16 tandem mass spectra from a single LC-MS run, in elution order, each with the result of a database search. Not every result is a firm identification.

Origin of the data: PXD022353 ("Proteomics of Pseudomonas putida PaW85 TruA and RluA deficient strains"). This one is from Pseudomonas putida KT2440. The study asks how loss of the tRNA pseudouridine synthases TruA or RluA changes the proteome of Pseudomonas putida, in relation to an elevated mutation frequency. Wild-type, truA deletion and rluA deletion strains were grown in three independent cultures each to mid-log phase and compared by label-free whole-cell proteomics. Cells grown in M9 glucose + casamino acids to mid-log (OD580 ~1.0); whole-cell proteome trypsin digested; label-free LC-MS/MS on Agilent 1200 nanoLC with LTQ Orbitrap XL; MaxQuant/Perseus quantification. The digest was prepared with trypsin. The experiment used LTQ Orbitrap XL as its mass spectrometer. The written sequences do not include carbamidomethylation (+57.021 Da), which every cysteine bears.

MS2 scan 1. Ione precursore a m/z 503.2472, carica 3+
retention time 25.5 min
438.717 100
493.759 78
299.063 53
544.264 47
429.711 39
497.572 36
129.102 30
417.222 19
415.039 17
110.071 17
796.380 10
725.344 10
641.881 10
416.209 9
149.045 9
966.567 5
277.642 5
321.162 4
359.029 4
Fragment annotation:
- y4, 417.222
- y5^2 +H, 277.642
- y7 +NG, 725.344
- y8 +A, 796.380
- b3 +RMQ, 416.209
- b4 +Q, 544.264
- b5^2 +P, 321.162
- precursor-NH3^3, 497.572
- immonium H, 110.071
Ranked matches: {"RMQQPAANGHGNAR": 0.99}
Elemental formula: C59H98N26O19S
Precursor mass error: -1.6 ppm
Cleavages seen: 7 of 13
Protein's organism: Pseudomonas putida
Precursor neutral mass: 1506.720 Da

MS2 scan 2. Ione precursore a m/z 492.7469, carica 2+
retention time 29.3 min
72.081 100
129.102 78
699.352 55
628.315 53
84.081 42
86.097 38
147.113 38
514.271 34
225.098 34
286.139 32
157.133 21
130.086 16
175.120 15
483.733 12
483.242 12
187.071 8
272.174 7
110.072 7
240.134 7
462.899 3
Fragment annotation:
- y1 +R, 175.120
- y2 +P, 272.174
- y5 +GAN, 514.271
- y6 +N, 628.315
- y7 +A, 699.352
- b2 +AD, 187.071
- b3 +V, 286.139
- immonium V, 72.081
Ranked matches: {"ADVANGANPR": 0.99}
Elemental formula: C39H65N15O15
Precursor mass error: +0.8 ppm
Cleavages seen: 6 of 9
Protein's organism: Pseudomonas putida
Precursor neutral mass: 983.479 Da

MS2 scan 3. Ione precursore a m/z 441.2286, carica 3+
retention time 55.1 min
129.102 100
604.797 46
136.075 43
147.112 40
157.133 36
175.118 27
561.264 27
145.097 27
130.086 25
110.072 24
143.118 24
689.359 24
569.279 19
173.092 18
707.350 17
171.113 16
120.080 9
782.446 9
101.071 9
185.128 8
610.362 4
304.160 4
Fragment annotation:
- y1 +K, 147.112
- y5, 561.264
- y6 +K, 689.359
- y10^2, 569.279
- y11^2 +A, 604.797
- b2 +IA, 185.128
- y1-H2O, 129.102
- y1-NH3, 130.086
- a2, 157.133
- immonium Q, 101.071
- immonium Y, 136.075
Ranked matches: {"IAGDYLKGQNDK": 0.90}
Elemental formula: C57H92N16O20
Precursor mass error: -2.6 ppm
Cleavages seen: 5 of 11
Protein's organism: Pseudomonas putida
Precursor neutral mass: 1320.664 Da

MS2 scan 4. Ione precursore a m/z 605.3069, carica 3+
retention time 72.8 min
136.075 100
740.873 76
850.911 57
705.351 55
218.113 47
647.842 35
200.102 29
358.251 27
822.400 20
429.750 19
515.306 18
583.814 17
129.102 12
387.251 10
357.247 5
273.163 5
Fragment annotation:
- y7^2, 429.750
- y10^2 +NGH, 583.814
- y11^2 +Q, 647.842
- y12^2 +D, 705.351
- y13^2 +A, 740.873
- y14^2 +Y, 822.400
- y15^2 +G, 850.911
- immonium Y, 136.075
Ranked matches: {"LGYADQNGHPYRPIGR": 0.90}
Elemental formula: C80H120N26O23
Precursor mass error: -1.7 ppm
Cleavages seen: 7 of 15
Protein's organism: Pseudomonas putida
Precursor neutral mass: 1812.899 Da

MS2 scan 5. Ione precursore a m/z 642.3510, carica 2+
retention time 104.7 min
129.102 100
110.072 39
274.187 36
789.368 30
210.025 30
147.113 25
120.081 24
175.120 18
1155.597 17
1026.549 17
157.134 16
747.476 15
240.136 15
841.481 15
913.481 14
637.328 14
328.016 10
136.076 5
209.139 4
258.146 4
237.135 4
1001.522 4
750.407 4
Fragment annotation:
- y1 +K, 147.113
- y6, 637.328
- y7 +I, 750.407
- y8 +Y, 913.481
- y9 +L, 1026.549
- y10 +E, 1155.597
- b2 +KE, 258.146
- y1-H2O, 129.102
- b2-H2O, 240.136
- immonium F, 120.081
- immonium Y, 136.076
Ranked matches: {"KELYIASNAFK": 0.99}
Elemental formula: C60H94N14O17
Precursor mass error: -3.7 ppm
Cleavages seen: 6 of 10
Protein's organism: Pseudomonas putida
Precursor neutral mass: 1282.687 Da

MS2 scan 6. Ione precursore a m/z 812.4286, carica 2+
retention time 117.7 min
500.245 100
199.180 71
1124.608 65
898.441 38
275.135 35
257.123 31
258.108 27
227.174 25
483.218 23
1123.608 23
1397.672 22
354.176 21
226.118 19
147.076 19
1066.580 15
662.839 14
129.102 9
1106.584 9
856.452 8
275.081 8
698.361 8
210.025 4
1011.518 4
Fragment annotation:
- y1 +Q, 147.076
- y2 +Q, 275.135
- y4 +PQ, 500.245
- y7 +DKL, 856.452
- y9 +PI, 1066.580
- y10 +G, 1123.608
- y13 +GGC, 1397.672
- b2 +II, 227.174
- b10, 1011.518
- b11 +L, 1124.608
- y2-H2O, 257.123
- y2-NH3, 258.108
- y4-NH3, 483.218
- b11-H2O, 1106.584
- a2, 199.180
- internal PQ, 226.118
- internal GGC, 275.081
- internal PQQ, 354.176
Ranked matches: {"IIGGCGPIDKLPQQQ": 0.99}
Elemental formula: C70H118N20O22S
Precursor mass error: -1.5 ppm
Cleavages seen: 8 of 14
Protein's organism: Pseudomonas putida
Precursor neutral mass: 1622.843 Da

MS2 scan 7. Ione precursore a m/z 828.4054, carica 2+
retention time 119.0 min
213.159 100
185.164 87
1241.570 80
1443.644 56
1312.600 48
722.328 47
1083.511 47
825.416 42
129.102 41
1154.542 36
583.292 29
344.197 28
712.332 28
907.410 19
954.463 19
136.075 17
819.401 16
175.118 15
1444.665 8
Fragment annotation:
- y1 +R, 175.118
- y5, 583.292
- y6 +E, 712.332
- y7 +L, 825.416
- y8 +E, 954.463
- y9 +E, 1083.511
- y10 +A, 1154.542
- y11 +S, 1241.570
- y12 +A, 1312.600
- y13 +M, 1443.644
- y13^2, 722.328
- b2 +VI, 213.159
- b3 +M, 344.197
- a2, 185.164
- precursor-H2O^2, 819.401
Ranked matches: {"VIMASAEELEAHAER": 0.99}
Elemental formula: C69H114N20O25S
Precursor mass error: -1.3 ppm
Cleavages seen: 10 of 14
Protein's organism: Pseudomonas putida
Precursor neutral mass: 1654.796 Da

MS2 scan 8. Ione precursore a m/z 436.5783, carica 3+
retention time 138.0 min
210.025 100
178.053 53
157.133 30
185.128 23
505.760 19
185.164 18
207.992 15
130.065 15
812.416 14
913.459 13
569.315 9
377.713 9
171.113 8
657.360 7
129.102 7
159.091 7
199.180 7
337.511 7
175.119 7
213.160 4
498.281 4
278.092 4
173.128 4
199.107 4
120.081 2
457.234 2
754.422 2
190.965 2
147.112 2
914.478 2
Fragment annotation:
- y1 +R, 175.119
- y4 +SHV, 498.281
- y5 +A, 569.315
- y7 +GW, 812.416
- y8 +T, 913.459
- y8^2, 457.234
- y9^2 +P, 505.760
- y9^3, 337.511
- b2 +AL, 185.128
- a2, 157.133
- immonium W, 159.091
Ranked matches: {"ALLPTGWASHVR": 0.99}
Elemental formula: C60H94N18O15
Precursor mass error: -1.2 ppm
Cleavages seen: 7 of 11
Protein's organism: Pseudomonas putida
Precursor neutral mass: 1306.713 Da

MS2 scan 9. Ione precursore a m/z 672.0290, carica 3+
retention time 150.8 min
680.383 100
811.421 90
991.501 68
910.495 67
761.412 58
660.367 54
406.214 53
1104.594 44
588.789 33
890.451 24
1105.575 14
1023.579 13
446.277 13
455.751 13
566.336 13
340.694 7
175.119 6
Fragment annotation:
- y8, 660.367
- y9 +T, 761.412
- y10 +E, 890.451
- y11 +T, 991.501
- y12 +I, 1104.594
- b6, 566.336
- b7 +N, 680.383
- b7^2, 340.694
- b8 +M, 811.421
- b8^2, 406.214
- b9 +V, 910.495
- b9^2, 455.751
- b10 +I, 1023.579
Ranked matches: {"GRAAPLNMVITETGAATAAAK": 0.90}
Elemental formula: C85H148N26O28S
Precursor mass error: -1.3 ppm
Cleavages seen: 8 of 20
Protein's organism: Pseudomonas putida
Precursor neutral mass: 2013.065 Da

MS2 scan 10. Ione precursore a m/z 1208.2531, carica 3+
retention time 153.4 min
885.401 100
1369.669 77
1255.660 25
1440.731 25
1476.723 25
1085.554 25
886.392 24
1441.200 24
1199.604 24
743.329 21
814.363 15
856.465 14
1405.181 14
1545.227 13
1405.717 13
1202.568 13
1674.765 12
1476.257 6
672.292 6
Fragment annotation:
- y7, 856.465
- y10 +ASA, 1085.554
- y12 +AV, 1255.660
- y27^2, 1369.669
- y28^2 +A, 1405.181
- y29^2 +A, 1440.731
- y30^2 +A, 1476.257
- b5, 672.292
- b6 +A, 743.329
- b7 +A, 814.363
- b8 +A, 885.401
- precursor-NH3^3, 1202.568
Ranked matches: {"MQFQHAAAPGLGSEQLSEEGAEVAVASAPVRNDQK": 0.60}
Precursor neutral mass: 3621.737 Da

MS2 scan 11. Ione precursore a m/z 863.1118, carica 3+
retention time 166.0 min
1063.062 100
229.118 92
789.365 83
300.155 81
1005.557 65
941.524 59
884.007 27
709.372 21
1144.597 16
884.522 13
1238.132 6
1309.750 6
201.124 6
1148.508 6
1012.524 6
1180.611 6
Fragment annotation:
- y12, 1309.750
- y17^2, 884.007
- y18^2 +D, 941.524
- y20^2 +GA, 1005.557
- y21^2 +D, 1063.062
- y22^2 +Y, 1144.597
- b2 +ID, 229.118
- b3 +A, 300.155
- a2, 201.124
Ranked matches: {"IDAYDGADTATALNAVVVRNPEALK": 0.90}
Elemental formula: C112H183N31O39
Precursor mass error: -5.9 ppm
Cleavages seen: 7 of 24
Protein's organism: Pseudomonas putida
Precursor neutral mass: 2586.314 Da

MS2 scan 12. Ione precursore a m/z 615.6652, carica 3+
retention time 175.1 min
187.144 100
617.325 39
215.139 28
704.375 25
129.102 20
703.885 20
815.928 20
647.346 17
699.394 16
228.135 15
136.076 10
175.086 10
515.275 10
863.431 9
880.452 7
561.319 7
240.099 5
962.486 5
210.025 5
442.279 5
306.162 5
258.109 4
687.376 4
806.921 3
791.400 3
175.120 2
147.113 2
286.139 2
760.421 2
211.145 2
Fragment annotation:
- y1 +K, 147.113
- y7, 863.431
- y8 +V, 962.486
- y12^2, 687.376
- y14^2 +EQ, 815.928
- b2 +TI, 215.139
- y1-H2O, 129.102
- y14-H2O^2, 806.921
- a2, 187.144
- internal QV, 228.135
- internal EQ-H2O, 240.099
- internal EQ, 258.109
Ranked matches: {"TIEQVQAIVHWANAHK": 0.90}
Elemental formula: C83H129N25O23
Precursor mass error: +2.4 ppm
Cleavages seen: 5 of 15
Protein's organism: Pseudomonas putida
Precursor neutral mass: 1843.974 Da

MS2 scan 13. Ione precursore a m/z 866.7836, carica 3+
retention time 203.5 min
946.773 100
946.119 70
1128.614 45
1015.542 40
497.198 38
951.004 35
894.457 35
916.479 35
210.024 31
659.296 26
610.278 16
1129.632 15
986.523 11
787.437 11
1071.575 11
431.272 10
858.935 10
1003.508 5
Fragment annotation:
- y4, 431.272
- y7 +IQD, 787.437
- y8 +E, 916.479
- y9 +V, 1015.542
- y16^2, 858.935
- y17^2 +A, 894.457
- y18^2 +L, 951.004
- y19^2 +A, 986.523
- y21^2 +GL, 1071.575
- b5-NH3, 497.198
- b6-NH3, 610.278
Ranked matches: {"QAEQGLALADETGSVIVEIQDGAKR": 0.90}
Elemental formula: C109H184N32O41
Precursor mass error: -0.3 ppm
Cleavages seen: 9 of 24
Protein's organism: Pseudomonas putida
Precursor neutral mass: 2597.329 Da

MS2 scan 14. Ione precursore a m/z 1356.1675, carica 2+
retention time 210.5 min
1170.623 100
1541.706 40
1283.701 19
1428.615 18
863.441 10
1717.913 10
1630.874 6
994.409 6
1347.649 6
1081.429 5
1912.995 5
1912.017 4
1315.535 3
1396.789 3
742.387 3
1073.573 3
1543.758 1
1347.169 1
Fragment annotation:
- y7, 863.441
- y9 +PL, 1073.573
- y10 +P, 1170.623
- y11 +L, 1283.701
- y12 +I, 1396.789
- y14 +SF, 1630.874
- y15 +S, 1717.913
- y17 +GH, 1912.017
- b8, 994.409
- b9 +S, 1081.429
- b11 +SF, 1315.535
- b12 +I, 1428.615
- b13 +L, 1541.706
- precursor-H2O^2, 1347.169
- precursor-NH3^2, 1347.649
Ranked matches: {"MYNDYLGHSSFILPPLPNTQFTR": 0.90}
Elemental formula: C125H183N31O35S
Precursor mass error: -0.3 ppm
Cleavages seen: 8 of 22
Protein's organism: Pseudomonas putida
Precursor neutral mass: 2710.320 Da

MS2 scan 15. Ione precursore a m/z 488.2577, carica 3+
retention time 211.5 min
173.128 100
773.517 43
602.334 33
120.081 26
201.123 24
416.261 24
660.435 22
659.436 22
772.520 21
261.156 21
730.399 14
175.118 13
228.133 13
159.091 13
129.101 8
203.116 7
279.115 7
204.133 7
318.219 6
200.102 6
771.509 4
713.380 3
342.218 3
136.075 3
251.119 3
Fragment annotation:
- y1 +R, 175.118
- y3 +LQ, 416.261
- y4 +W, 602.334
- y5 +Q, 730.399
- b2 +FM, 279.115
- y5-NH3, 713.380
- a2, 251.119
- immonium F, 120.081
- immonium W, 159.091
Ranked matches: {"FMLAQAAQWLQR": 0.90}
Elemental formula: C67H103N19O16S
Precursor mass error: -2.6 ppm
Cleavages seen: 5 of 11
Protein's organism: Pseudomonas putida
Precursor neutral mass: 1461.751 Da

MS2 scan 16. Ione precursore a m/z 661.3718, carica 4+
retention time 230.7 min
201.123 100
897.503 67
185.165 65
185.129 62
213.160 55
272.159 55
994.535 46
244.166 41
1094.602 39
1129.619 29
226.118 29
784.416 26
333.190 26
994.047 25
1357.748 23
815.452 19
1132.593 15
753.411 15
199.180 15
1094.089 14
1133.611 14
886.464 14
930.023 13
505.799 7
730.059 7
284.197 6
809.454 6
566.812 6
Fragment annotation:
- y2 +WK, 333.190
- y9, 1132.593
- y9^2, 566.812
- y11 +PK, 1357.748
- y16^2, 994.047
- y18^2 +SI, 1094.089
- y19^2 +A, 1129.619
- y19^3, 753.411
- b2 +TV, 201.123
- b3 +A, 272.159
- a3, 244.166
- internal AL, 185.129
- internal LV-CO, 185.165
- internal LV, 213.160
- internal VAL, 284.197
Ranked matches: {"TVALASIEQIMKPKPLVEDFVWK": 0.90}
Elemental formula: C124H200N28O33S
Precursor mass error: +1.0 ppm
Cleavages seen: 8 of 22
Protein's organism: Pseudomonas putida
Precursor neutral mass: 2641.458 Da